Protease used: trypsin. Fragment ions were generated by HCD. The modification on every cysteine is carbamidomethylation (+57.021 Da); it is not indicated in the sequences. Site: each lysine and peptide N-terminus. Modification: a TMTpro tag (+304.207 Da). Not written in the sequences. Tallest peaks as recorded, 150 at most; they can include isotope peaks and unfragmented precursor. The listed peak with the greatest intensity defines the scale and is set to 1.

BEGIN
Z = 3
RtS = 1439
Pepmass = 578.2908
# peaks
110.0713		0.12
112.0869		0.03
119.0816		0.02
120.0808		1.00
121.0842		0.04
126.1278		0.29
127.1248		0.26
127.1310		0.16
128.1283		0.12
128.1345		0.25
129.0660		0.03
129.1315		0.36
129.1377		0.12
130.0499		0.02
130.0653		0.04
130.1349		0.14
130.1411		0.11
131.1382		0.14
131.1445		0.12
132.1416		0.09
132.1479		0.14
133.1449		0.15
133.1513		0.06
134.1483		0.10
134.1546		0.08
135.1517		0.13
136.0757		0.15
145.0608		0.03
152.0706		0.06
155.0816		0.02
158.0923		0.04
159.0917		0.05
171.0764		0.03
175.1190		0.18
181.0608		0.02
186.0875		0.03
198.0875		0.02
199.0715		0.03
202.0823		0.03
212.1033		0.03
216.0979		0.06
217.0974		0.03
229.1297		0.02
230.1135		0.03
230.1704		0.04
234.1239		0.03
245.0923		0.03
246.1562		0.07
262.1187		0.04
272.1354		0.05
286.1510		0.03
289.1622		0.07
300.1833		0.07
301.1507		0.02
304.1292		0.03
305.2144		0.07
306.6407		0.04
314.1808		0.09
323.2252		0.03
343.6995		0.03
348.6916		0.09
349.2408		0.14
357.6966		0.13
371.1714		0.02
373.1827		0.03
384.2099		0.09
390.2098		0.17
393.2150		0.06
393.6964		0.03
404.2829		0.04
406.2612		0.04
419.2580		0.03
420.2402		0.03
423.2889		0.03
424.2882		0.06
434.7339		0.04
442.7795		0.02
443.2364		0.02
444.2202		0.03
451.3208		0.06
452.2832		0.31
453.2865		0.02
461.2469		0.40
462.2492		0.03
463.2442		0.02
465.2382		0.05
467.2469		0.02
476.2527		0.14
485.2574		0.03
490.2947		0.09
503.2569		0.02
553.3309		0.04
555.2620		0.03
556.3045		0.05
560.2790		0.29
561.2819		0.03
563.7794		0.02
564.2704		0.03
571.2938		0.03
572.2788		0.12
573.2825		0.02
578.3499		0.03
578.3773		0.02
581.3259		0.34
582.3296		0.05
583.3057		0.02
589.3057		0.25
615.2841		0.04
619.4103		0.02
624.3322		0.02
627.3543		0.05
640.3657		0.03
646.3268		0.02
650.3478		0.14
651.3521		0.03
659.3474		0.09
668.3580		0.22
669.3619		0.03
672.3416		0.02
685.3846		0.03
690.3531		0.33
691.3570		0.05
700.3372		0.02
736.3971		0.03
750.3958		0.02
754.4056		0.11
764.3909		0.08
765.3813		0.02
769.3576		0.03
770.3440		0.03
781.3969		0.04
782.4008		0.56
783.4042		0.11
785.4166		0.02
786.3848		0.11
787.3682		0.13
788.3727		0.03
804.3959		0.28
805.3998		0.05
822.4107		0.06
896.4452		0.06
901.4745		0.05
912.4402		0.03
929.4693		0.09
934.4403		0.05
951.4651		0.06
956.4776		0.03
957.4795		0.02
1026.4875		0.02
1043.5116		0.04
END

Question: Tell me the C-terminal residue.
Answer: R (arginine).

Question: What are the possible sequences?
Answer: FESNFNTQATNR [near certain]

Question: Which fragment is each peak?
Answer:
112.0869 Imm-R-NH3
120.0808 Imm-F
121.0842 Imm-F 13C
126.1278 tag reporter
127.1248 tag reporter
127.1310 tag reporter
128.1283 tag reporter
128.1345 tag reporter
129.1315 tag reporter
129.1377 tag reporter
130.1349 tag reporter
130.1411 tag reporter
131.1382 tag reporter
131.1445 tag reporter
132.1416 tag reporter
132.1479 tag reporter
133.1449 tag reporter
133.1513 tag reporter
134.1483 tag reporter
134.1546 tag reporter
135.1517 tag reporter
158.0923 y1-NH3
175.1190 y1
198.0875 internal NT-H2O
202.0823 internal SN
212.1033 internal TQ-H2O
216.0979 internal NT
230.1135 internal TQ
234.1239 internal NF-CO
262.1187 internal NF
272.1354 y2-NH3
286.1510 y5-H2O++
289.1622 y2
301.1507 internal TQA
305.2144 tag ion
373.1827 y3-NH3
390.2098 y3
393.6964 y7-H2O++
424.2882 a1
443.2364 y4-H2O
444.2202 y4-NH3
452.2832 b1
453.2865 b1 13C
461.2469 y4
462.2492 y4 13C
553.3309 a2
571.2938 y5-H2O
581.3259 b2
582.3296 b2 13C
589.3057 y5
640.3657 a3
650.3478 b3-H2O
651.3521 b3-H2O 13C
668.3580 b3
669.3619 b3 13C
672.3416 y6-H2O
690.3531 y6
691.3570 y6 13C
754.4056 a4
764.3909 b4-H2O
765.3813 b4-NH3
782.4008 b4
783.4042 b4 13C
786.3848 y7-H2O
787.3682 y7-NH3
788.3727 y7-NH3 13C
804.3959 y7
805.3998 y7 13C
901.4745 a5
912.4402 b5-NH3
929.4693 b5
934.4403 y8-NH3
951.4651 y8
1026.4875 b6-NH3
1043.5116 b6

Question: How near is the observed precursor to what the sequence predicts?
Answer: Calculation gives m/z 578.2906, hence an error of +0.3 ppm.

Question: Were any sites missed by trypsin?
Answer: None present.